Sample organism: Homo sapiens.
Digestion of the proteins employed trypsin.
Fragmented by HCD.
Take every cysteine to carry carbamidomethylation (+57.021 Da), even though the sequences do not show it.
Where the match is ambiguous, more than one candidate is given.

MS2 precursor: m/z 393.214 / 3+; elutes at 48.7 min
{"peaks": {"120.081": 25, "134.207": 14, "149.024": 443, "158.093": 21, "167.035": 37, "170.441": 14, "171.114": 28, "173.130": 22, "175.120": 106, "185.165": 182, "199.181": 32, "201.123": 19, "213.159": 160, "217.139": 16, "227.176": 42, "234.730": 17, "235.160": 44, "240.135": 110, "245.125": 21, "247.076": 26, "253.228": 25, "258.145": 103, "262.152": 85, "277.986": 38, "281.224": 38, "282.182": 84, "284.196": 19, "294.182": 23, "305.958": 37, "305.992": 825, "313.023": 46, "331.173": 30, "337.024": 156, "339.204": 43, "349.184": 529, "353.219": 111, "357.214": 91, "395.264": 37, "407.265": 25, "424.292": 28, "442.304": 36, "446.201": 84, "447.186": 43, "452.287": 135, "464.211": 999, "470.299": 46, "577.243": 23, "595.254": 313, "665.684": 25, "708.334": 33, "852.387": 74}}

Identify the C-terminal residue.
Arginine, symbol R.

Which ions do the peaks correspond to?
158.09 y1-NH3, 171.11 int(LG), 173.13 int(SL-CO), 175.12 y1, 185.17 a2, 199.18 int(LL-CO), 201.12 int(SL), 213.16 b2, 227.18 int(LL), 240.14 int(LGS-H2O), 245.13 y2-NH3, 247.08 int(MD), 258.15 int(LGS), 262.15 y2, 284.20 int(LLG), 331.17 y3-H2O, 349.18 y3, 442.30 a5, 446.20 y4-H2O, 447.19 y4-NH3, 452.29 b5-H2O, 464.21 y4, 470.30 b5, 577.24 y5-H2O, 595.25 y5, 708.33 y6, 852.39 y8

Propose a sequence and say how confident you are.
VLLGSLMDSSR
ID confidence: very high, 99%

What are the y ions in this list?
y1, y2, y3, y4, y5, y6 and y8.

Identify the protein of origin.
Uncharacterized protein C19orf44 (C19orf44, Q9H6X5), residues 220 to 230.

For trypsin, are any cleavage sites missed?
No.